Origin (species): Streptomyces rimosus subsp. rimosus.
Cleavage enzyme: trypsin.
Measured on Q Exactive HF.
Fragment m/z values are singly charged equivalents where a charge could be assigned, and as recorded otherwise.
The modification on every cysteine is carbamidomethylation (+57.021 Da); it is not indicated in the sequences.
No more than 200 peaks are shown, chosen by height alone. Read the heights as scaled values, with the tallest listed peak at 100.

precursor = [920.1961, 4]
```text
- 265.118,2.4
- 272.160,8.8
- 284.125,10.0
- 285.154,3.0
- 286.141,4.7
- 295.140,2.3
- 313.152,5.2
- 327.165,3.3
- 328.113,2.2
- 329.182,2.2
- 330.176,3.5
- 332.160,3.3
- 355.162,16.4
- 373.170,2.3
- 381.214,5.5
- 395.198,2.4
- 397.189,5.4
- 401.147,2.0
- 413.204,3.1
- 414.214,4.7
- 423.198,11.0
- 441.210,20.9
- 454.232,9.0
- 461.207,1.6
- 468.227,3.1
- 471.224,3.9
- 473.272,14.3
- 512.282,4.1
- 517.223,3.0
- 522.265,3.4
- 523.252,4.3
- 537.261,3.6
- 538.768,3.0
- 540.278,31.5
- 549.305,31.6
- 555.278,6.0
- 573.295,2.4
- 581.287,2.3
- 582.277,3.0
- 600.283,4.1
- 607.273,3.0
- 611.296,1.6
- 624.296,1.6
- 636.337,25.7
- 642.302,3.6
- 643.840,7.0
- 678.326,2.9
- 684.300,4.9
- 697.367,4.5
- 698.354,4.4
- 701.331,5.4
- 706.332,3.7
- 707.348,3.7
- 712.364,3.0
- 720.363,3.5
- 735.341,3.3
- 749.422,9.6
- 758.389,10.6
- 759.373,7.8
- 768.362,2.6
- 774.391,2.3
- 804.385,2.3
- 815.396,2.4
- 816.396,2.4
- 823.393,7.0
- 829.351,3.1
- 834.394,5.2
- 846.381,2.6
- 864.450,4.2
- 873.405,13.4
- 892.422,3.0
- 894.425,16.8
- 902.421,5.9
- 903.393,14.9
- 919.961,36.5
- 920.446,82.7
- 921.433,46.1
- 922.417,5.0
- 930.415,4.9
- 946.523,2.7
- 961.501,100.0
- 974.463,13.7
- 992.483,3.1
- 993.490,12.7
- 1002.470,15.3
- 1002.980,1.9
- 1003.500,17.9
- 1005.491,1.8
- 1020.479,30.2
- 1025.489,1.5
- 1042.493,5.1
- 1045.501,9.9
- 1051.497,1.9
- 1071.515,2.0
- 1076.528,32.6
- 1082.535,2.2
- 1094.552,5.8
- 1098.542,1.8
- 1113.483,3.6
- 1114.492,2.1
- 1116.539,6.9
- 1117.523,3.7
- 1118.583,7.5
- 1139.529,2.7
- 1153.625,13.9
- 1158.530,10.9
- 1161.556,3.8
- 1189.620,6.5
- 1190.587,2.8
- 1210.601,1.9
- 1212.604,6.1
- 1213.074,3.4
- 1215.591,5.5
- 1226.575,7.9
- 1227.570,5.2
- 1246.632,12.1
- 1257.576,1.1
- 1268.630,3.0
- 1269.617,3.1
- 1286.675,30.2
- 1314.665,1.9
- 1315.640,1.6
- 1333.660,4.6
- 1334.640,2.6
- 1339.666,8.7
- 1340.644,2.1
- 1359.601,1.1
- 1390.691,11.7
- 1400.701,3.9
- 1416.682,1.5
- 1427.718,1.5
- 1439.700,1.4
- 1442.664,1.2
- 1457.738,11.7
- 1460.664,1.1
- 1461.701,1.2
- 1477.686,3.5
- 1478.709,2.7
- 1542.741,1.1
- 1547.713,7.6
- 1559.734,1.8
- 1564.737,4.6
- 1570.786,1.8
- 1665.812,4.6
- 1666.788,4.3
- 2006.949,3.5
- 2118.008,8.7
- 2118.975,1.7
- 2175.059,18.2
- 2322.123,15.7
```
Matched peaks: [(381.214, "y3 +YAK"), (549.305, "y5 +PA"), (636.337, "y6 +S"), (749.422, "y7 +I"), (864.450, "y8 +D"), (961.501, "y9 +P"), (1076.528, "y10 +D"), (538.768, "y10^2"), (1189.620, "y11 +L"), (1246.632, "y12 +G"), (1333.660, "y13 +S"), (1390.691, "y14 +G"), (1564.737, "y16 +SS"), (1665.812, "y17 +T"), (414.214, "b3 +QWV"), (600.283, "b5 +AD"), (701.331, "b6 +T"), (1020.479, "b9 +YGV"), (1117.523, "b10 +P"), (1460.664, "b13 +QSQ"), (1559.734, "b14 +V"), (1315.640, "y13-H2O"), (1547.713, "y16-NH3"), (1051.497, "y22-NH3^2"), (397.189, "b3-NH3"), (468.227, "b4-NH3"), (582.277, "b5-H2O"), (684.300, "b6-NH3"), (846.381, "b7-H2O"), (903.393, "b8-H2O"), (1002.470, "b9-H2O"), (1442.664, "b13-H2O"), (1542.741, "b14-NH3"), (992.483, "a9"), (272.160, "int(AVT)"), (284.125, "int(PAD)"), (286.141, "int(VAD)"), (295.140, "int(PQS-H2O)"), (313.152, "int(PQS)"), (328.113, "int(DPD)"), (332.160, "int(PAY)"), (355.162, "int(PADA)"), (373.170, "int(SGLD)"), (413.204, "int(PDIS)"), (441.210, "int(PQSQ)"), (454.232, "int(PADAV)"), (540.278, "int(PQSQV)"), (555.278, "int(PADAVT)")]
Peptide call: QWVADTYGVPQSQVPADAVTSSGSGLDPDISPAYAK
Confidence: near certain
PTMs: none
Chemical formula: C162H245N41O57
Calculated monoisotopic mass: 3676.7533 Da
Mass error: +0.5 ppm
Matched intensity: 42%
Backbone bonds with an ion: 20 of 35
Protein's organism: Streptomyces rimosus
Neutral mass: 3676.755 Da